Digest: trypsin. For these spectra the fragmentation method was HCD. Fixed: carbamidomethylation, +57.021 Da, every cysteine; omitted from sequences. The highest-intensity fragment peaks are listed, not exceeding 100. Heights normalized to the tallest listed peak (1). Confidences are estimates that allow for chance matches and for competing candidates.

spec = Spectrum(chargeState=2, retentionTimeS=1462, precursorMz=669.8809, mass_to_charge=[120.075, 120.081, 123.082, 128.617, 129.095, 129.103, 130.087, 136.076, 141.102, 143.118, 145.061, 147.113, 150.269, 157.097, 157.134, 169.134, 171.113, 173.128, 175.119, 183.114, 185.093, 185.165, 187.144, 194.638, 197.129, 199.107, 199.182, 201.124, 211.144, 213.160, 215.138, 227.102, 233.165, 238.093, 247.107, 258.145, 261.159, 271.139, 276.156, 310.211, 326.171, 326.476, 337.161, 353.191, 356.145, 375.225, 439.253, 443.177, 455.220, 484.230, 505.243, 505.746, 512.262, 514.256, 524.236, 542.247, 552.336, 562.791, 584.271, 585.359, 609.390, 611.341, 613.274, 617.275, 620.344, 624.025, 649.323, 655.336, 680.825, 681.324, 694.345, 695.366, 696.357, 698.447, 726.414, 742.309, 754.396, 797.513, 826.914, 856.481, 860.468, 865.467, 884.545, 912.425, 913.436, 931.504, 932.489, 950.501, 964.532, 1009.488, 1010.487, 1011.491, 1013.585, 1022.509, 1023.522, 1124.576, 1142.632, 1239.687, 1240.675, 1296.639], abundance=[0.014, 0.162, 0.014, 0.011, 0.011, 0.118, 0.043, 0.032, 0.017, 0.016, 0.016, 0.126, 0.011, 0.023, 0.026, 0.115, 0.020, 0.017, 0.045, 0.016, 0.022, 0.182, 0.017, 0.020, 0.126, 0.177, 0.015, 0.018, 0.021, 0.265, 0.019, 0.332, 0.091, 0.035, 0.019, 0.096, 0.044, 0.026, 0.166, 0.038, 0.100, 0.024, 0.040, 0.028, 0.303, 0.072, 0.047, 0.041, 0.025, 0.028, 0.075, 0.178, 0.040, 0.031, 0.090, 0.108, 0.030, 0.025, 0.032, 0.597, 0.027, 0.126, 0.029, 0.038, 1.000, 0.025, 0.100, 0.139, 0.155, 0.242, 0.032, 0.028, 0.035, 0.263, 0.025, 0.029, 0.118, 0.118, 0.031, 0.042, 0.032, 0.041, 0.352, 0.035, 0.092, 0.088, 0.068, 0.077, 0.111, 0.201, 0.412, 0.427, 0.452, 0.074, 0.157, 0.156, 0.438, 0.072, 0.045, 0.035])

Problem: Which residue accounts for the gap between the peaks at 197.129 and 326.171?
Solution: The residue matching the gap of 129.042 is glutamate (E), residue mass 129.043.

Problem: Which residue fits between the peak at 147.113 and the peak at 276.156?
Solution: The spacing comes out at 129.043. That corresponds to glutamine (Q) with deamidation, residue mass 129.043.

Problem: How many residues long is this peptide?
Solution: Residue count: 12.

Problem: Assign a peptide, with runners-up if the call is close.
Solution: VPEESVLPLVQ(deam)K 99%

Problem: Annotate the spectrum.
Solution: 129.103: y(1)-18 | 130.087: y(1)-17 | 147.113: y(1) | 169.134: a(2) | 185.165: internal VL-28 | 197.129: b(2) | 199.107: internal PE-28 | 211.144: internal LP | 213.160: internal VL | 227.102: internal PE | 258.145: y(2)-18 | 276.156: y(2) | 310.211: internal VLP | 326.171: b(3) | 356.145: internal PEE | 375.225: y(3) | 439.253: internal PLVQ(deam) | 443.177: internal PEES | 455.220: b(4) | 524.236: b(5)-18 | 542.247: b(5) | 585.359: y(5) | 611.341: y(11)-18(2+) | 620.344: y(11)(2+) | 698.447: y(6) | 754.396: b(7) | 797.513: y(7) | 884.545: y(8) | 964.532: b(9) | 1013.585: y(9) | 1142.632: y(10) | 1239.687: y(11)

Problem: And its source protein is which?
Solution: Apoptotic chromatin condensation inducer in the nucleus (ACIN1, Q9UKV3), residues 495 to 506.

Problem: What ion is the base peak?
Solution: For m/z 620.344, the assignment is y(11)(2+): the last 11 residues (PEESVLPLVQK), charge 2+.

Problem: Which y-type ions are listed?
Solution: y1, y2, y3, y5, y6, y7, y8, y9, y10 and y11.

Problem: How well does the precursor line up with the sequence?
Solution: By calculation the m/z is 669.8794, which means an error of +2.2 ppm.